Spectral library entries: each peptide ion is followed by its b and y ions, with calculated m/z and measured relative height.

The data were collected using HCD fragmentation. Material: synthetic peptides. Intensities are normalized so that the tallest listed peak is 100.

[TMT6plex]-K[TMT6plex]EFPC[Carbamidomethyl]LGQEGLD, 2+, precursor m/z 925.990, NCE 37
134.04 = 3 = y1
247.13 = 12 = y2
433.19 = 4 = y4
587.43 = 47 = b1
617.36 = 58 = b6++
645.87 = 100 = b7++
709.90 = 90 = b8++
716.47 = 78 = b2
731.36 = 3 = y7
774.42 = 50 = b9++
802.93 = 49 = b10++
859.47 = 3 = b11++
863.54 = 65 = b3
960.59 = 3 = b4
988.44 = 4 = y9
1120.62 = 21 = b5
1233.71 = 14 = b6
1290.73 = 18 = b7
1418.79 = 6 = b8

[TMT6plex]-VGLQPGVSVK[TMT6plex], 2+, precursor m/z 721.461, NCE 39
329.24 = 73 = b1
376.28 = 98 = y1
386.26 = 86 = b2
408.26 = 5 = y6++
475.34 = 25 = y2
499.34 = 85 = b3
562.38 = 46 = y3
627.40 = 85 = b4
661.44 = 8 = y4
718.47 = 12 = y5
724.46 = 1 = b5
781.48 = 9 = b6
815.52 = 100 = y6
880.55 = 9 = b7
943.58 = 6 = y7
967.58 = 6 = b8
1056.66 = 2 = y8
1066.65 = 3 = b9
1113.68 = 10 = y9

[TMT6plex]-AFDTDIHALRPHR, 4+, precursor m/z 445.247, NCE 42
175.12 = 94 = y1
205.12 = 3 = y3++
283.17 = 2 = y4++
296.18 = 22 = y7+++
301.21 = 85 = b1
312.18 = 6 = y2
339.71 = 9 = y5++
375.23 = 55 = y6++
409.23 = 52 = y3
443.76 = 41 = y7++
448.28 = 56 = b2
500.30 = 14 = y8++
557.82 = 7 = y9++
563.30 = 100 = b3
608.34 = 1 = y10++
664.35 = 13 = b4
665.85 = 1 = y11++
678.42 = 2 = y5
749.45 = 4 = y6
779.38 = 60 = b5
892.46 = 2 = b6

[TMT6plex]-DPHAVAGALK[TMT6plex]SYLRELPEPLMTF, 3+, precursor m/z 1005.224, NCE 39
166.09 = 9 = y1
267.13 = 15 = y2
290.16 = 8 = b3++
325.68 = 7 = b4++
345.20 = 100 = b1
375.21 = 2 = b5++
398.17 = 2 = y3
410.73 = 2 = b6++
439.24 = 2 = b7++
442.25 = 5 = b2
474.76 = 2 = b8++
579.31 = 11 = b3
608.31 = 5 = y5
650.35 = 17 = b4
709.93 = 6 = b10++
749.41 = 7 = b5
753.45 = 2 = b11++
820.45 = 7 = b6
834.98 = 2 = b12++
877.47 = 3 = b7
891.52 = 2 = b13++
948.51 = 4 = b8
1034.09 = 4 = b15++
1090.63 = 3 = b16++
1182.66 = 2 = y19++
1203.68 = 7 = b18++
1218.18 = 2 = y20++
1286.71 = 2 = y21++
1595.81 = 3 = y13

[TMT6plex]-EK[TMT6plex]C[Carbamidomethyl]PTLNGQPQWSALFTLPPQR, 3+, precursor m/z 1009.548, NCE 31
175.12 = 15 = y1
497.28 = 100 = y4
537.80 = 24 = b5++
594.35 = 27 = b6++
610.37 = 15 = y5
651.37 = 45 = b7++
679.88 = 18 = b8++
711.41 = 30 = y6
743.91 = 100 = b9++
770.92 = 30 = y13++
856.46 = 36 = b11++
858.48 = 58 = y7
971.57 = 39 = y8
977.02 = 97 = y17++
993.02 = 21 = b13++
1028.54 = 12 = b14++
1042.60 = 39 = y9
1085.08 = 12 = b15++
1129.64 = 67 = y10
1187.69 = 36 = b6
1315.72 = 64 = y11
1426.76 = 36 = b21++
1443.77 = 15 = y12
1486.81 = 39 = b9
1540.83 = 94 = y13
1725.91 = 42 = y15

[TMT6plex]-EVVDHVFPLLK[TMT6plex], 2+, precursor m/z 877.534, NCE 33
359.21 = 23 = b1
376.28 = 42 = y1
405.22 = 5 = b5++
454.76 = 5 = b6++
458.28 = 28 = b2
489.36 = 19 = y2
528.29 = 7 = b7++
541.85 = 2 = y7++
557.35 = 24 = b3
602.44 = 5 = y3
633.36 = 4 = b9++
672.38 = 100 = b4
689.90 = 2 = b10++
698.43 = 3 = y10++
699.50 = 96 = y4
809.44 = 53 = b5
846.57 = 74 = y5
908.50 = 53 = b6
945.63 = 21 = y6
1055.57 = 35 = b7
1082.69 = 41 = y7
1197.72 = 13 = y8
1265.71 = 4 = b9
1296.79 = 7 = y9
1378.79 = 7 = b10
1395.86 = 5 = y10

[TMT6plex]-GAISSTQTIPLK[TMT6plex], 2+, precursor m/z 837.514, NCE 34
287.19 = 5 = b1
358.23 = 17 = b2
376.28 = 27 = y1
471.31 = 18 = b3
489.36 = 2 = y2
558.34 = 9 = b4
586.41 = 100 = y3
645.38 = 7 = b5
699.50 = 8 = y4
746.42 = 6 = b6
800.54 = 6 = y5
874.48 = 12 = b7
928.60 = 3 = y6
975.53 = 22 = b8
1029.65 = 3 = y7
1088.61 = 22 = b9
1116.68 = 3 = y8
1185.67 = 1 = b10
1203.71 = 5 = y9
1298.75 = 3 = b11
1316.80 = 2 = y10

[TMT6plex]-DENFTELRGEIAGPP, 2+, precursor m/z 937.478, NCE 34
116.07 = 17 = y1
213.12 = 100 = y2
270.14 = 25 = y3
345.20 = 93 = b1
474.24 = 29 = b2
588.28 = 20 = b3
617.82 = 14 = b8++
710.85 = 54 = b10++
735.35 = 13 = b4
767.39 = 23 = b11++
802.91 = 30 = b12++
831.42 = 55 = b13++
879.95 = 25 = b14++
909.52 = 30 = y9
965.44 = 29 = b6
1078.53 = 11 = b7
1139.61 = 13 = y11
1286.67 = 13 = y12
1400.72 = 16 = y13
1529.76 = 22 = y14

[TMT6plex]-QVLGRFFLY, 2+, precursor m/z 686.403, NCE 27
182.08 = 6 = y1
295.17 = 14 = y2
358.23 = 44 = b1
392.26 = 26 = b5++
457.30 = 36 = b2
465.79 = 11 = b6++
539.32 = 48 = b7++
570.38 = 20 = b3
589.30 = 5 = y4
595.87 = 100 = b8++
802.42 = 23 = y6
915.51 = 32 = y7
1014.58 = 45 = y8
1077.64 = 7 = b7